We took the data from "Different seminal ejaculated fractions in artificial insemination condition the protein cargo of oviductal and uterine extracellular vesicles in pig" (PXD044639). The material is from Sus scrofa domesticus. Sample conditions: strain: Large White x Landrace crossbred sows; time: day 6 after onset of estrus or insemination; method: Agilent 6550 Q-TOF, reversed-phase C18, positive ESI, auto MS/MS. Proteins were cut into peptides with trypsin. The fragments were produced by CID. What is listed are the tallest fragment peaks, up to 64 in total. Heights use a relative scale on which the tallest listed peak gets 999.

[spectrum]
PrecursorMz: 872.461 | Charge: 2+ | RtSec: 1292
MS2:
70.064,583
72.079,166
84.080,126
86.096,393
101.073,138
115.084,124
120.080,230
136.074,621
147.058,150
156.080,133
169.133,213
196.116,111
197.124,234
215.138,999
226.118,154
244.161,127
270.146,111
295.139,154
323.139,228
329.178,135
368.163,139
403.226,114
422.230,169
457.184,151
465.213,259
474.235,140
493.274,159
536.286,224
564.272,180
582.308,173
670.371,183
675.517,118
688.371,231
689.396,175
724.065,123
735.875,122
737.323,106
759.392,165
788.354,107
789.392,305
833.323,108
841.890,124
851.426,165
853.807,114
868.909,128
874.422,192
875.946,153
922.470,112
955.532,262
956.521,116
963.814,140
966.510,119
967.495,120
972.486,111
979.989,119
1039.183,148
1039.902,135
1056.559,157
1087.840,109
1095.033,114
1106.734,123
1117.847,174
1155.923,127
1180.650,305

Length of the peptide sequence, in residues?
16 amino acid residues.

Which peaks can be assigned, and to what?
  215.138 y2 +PV
  329.178 y3 +N
  688.371 y6 +PVY
  759.392 y7 +A
  955.532 y9 +PV
  1180.650 y11 +PQ
  368.163 b3 +GFY
  465.213 b4 +P
  564.272 b5 +V
  789.392 b7 +PQ
  1056.559 b10 +PVA
  474.235 y4-H2O
  967.495 b9-H2O
  536.286 a5
  226.118 internal-PQ
  493.274 internal-PQPVA
  70.064 imm(P)
  72.079 imm(V)
  120.080 imm(F)
  136.074 imm(Y)

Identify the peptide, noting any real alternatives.
GFYPVPQPVAPVYNPV (confidence 0.99)

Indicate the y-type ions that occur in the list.
y2, y3, y6, y7, y9 and y11.

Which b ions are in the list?
b3, b4, b5, b7 and b10.

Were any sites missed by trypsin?
Zero.